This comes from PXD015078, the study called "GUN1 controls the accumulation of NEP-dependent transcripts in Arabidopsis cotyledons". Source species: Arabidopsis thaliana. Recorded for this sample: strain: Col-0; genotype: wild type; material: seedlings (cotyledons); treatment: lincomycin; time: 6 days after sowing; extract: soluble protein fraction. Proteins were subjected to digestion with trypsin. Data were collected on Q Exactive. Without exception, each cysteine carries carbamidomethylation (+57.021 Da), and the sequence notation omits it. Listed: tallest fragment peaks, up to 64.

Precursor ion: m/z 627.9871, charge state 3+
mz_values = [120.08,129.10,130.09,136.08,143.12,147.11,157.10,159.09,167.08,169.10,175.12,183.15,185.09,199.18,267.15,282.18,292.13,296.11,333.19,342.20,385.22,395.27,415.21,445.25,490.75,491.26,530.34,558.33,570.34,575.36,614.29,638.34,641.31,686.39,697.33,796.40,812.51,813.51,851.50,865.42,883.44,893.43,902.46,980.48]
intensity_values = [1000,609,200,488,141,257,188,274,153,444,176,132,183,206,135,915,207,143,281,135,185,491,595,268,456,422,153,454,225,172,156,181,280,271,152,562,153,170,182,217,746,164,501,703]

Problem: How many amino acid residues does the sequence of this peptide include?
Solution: 17 residues long.

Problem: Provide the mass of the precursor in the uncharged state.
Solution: Take the m/z, subtract 1.00728, multiply what remains by 3, and you get 1880.939 Da.

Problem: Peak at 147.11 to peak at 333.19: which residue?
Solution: For a gap of 186.08, the match is tryptophan (W), with residue mass 186.08.

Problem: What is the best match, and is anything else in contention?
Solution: IPALYQTDPSGTFSAWK (0.99)

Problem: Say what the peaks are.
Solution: 120.08 [immonium F]; 129.10 [y1-H2O]; 130.09 [y1-NH3]; 136.08 [immonium Y]; 147.11 [y1]; 157.10 [PS-CO internal]; 159.09 [immonium W]; 167.08 [PS-H2O internal]; 169.10 [PA internal]; 183.15 [a2]; 185.09 [PS internal]; 282.18 [b3]; 292.13 [YQ internal]; 333.19 [y2]; 395.27 [b4]; 445.25 [PALY internal]; 490.75 [y9^2]; 491.26 [y4]; 530.34 [a5]; 558.33 [b5]; 638.34 [y5]; 686.39 [b6]; 796.40 [y7]; 865.42 [y8-H2O]; 883.44 [y8]; 902.46 [b8]; 980.48 [y9]

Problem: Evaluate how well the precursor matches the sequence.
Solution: Theoretical m/z = 627.9842, thus error = +4.6 ppm.

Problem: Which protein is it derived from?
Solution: Proteasome subunit alpha type-7-A (PAD1, P30186), residues 143 to 159.

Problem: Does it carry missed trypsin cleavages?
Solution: No missed sites.

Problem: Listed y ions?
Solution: y1, y2, y4, y5, y7, y8 and y9.